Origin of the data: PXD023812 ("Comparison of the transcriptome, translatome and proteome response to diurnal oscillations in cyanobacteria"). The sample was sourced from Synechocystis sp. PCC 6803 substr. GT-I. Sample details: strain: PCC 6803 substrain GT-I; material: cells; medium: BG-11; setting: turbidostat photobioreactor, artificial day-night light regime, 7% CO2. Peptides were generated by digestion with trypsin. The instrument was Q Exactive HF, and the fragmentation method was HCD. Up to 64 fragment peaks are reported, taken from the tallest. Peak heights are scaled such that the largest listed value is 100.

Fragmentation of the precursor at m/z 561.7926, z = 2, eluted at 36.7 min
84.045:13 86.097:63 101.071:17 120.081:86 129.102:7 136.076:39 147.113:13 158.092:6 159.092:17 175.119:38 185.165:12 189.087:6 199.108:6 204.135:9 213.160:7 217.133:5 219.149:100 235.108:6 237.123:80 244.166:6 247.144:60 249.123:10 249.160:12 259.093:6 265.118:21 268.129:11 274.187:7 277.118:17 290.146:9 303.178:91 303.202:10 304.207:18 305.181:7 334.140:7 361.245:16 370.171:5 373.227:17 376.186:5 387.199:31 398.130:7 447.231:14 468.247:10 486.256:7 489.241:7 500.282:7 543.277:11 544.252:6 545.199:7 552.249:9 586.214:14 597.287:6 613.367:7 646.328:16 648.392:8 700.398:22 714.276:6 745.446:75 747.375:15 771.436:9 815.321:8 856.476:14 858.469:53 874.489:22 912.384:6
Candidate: TYSASLIPN(deam)R (confident, 99%)
Modifications: deamidation on N9; Elemental formula: C49H79N13O17; Theoretical neutral mass: 1121.5717 Da; Error: -0.9 ppm; Bonds covered: 8 of 9; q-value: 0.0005; Source protein: DNA-directed RNA polymerase subunit beta (rpoB, P77965); Residues: 142-151; Precursor neutral mass: 1121.571 Da; Stretches of unproven order: T1-Y2
Interpreted peaks: 237.123 -> a2, 86.097 -> Imm-L/I, 858.469 -> y8, 136.076 -> Imm-Y, 175.119 -> y1, 387.199 -> y3, 700.398 -> y6, 265.118 -> b2, 290.146 -> y2, 771.436 -> y7, 613.367 -> y5, 334.140 -> b3-18, 500.282 -> y4, 158.092 -> y1-17, 370.171 -> y3-17